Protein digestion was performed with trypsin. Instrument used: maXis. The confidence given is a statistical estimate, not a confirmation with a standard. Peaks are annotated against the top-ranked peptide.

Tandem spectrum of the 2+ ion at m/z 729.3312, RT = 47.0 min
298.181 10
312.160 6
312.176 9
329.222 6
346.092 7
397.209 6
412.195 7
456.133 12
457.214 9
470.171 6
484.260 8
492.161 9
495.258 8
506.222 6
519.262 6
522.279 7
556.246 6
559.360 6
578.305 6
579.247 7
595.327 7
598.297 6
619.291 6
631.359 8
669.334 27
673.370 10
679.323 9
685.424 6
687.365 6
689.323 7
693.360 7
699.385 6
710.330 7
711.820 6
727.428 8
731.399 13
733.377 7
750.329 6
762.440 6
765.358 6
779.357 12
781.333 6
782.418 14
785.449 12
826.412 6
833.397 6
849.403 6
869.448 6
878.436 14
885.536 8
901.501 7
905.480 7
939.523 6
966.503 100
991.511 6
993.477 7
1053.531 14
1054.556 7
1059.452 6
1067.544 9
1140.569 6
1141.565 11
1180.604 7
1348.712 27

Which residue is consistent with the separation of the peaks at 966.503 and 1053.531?
Gap of 87.028 observed, consistent with residue mass 87.032 for serine (S).

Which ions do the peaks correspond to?
598.30 (y4); 669.33 (y5 +A); 782.42 (y6 +I); 869.45 (y7 +S); 966.50 (y8 +P); 1053.53 (y9 +S); 1140.57 (y10 +S); 492.16 (b5); 619.29 (y11-H2O++)

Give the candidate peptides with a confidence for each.
SDDSSPSIAFFER, probability 99%